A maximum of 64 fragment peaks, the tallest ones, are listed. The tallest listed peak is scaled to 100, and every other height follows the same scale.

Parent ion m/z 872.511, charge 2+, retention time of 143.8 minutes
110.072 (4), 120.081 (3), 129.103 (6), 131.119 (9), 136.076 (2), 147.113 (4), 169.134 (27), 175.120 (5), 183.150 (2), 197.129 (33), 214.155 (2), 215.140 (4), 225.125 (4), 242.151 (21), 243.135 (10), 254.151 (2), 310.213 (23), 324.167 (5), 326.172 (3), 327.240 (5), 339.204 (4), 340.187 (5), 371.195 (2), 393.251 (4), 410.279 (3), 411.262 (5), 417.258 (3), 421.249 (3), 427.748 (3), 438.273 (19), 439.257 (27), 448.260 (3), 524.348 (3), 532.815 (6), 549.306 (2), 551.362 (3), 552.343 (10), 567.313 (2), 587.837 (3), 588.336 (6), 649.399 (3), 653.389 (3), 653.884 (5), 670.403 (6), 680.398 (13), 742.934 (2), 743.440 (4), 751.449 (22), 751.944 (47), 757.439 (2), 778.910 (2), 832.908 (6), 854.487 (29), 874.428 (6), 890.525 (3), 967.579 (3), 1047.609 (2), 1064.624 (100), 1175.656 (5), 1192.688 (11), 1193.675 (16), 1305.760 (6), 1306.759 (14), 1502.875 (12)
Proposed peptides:
1. LQPVLQ[+0.9840]PLPSPGVGGKR, probability 0.98
Calculated mass: 1743.0043 Da
Share of listed intensity explained: 79%
Protein: Collagen alpha-3(VI) chain (COL6A3, P12111)
Residues: 1216-1232
Taxon: Homo sapiens
Order not fixed by the main ion series: L1-Q2, P11-V13, G14-K16
Ion assignments:
110.072 4 none
120.081 3 none
129.103 6 none
131.119 9 none
136.076 2 none
147.113 4 none
169.134 27 internal-PV-CO
175.120 5 y1
183.150 2 none
197.129 33 internal-PV
214.155 2 a2
215.140 4 internal-LQ[+0.9840]-CO
225.125 4 b2-NH3
242.151 21 b2
243.135 10 internal-LQ[+0.9840]
254.151 2 internal-PGV
310.213 23 internal-PVL
324.167 5 none
326.172 3 none
327.240 5 none
339.204 4 b3
340.187 5 internal-LQ[+0.9840]P
371.195 2 none
393.251 4 none
410.279 3 a4
411.262 5 none
417.258 3 y4
421.249 3 b4-NH3
427.748 3 y9²⁺
438.273 19 b4
439.257 27 internal-PVLQ[+0.9840]
448.260 3 none
524.348 3 none
532.815 6 y11²⁺
549.306 2 internal-PLPSPG
551.362 3 b5
552.343 10 none
567.313 2 none
587.837 3 none
588.336 6 y12-H2O²⁺
649.399 3 internal-PVLQ[+0.9840]PL
653.389 3 none
653.884 5 y13²⁺
670.403 6 y7
680.398 13 b6
742.934 2 y15-H2O²⁺
743.440 4 y15-NH3²⁺
751.449 22 none
751.944 47 y15²⁺
757.439 2 y8
778.910 2 none
832.908 6 none
854.487 29 y9
874.428 6 none
890.525 3 b8
967.579 3 y10
1047.609 2 y11-NH3
1064.624 100 y11
1175.656 5 y12-H2O
1192.688 11 none
1193.675 16 y12
1305.760 6 none
1306.759 14 y13
1502.875 12 y15

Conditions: Sample origin: Homo sapiens. Sample details: material: cells; extract: HLA class I bound peptides (immunoprecipitation); fraction: SCX fraction 2. Peptides were fragmented with HCD.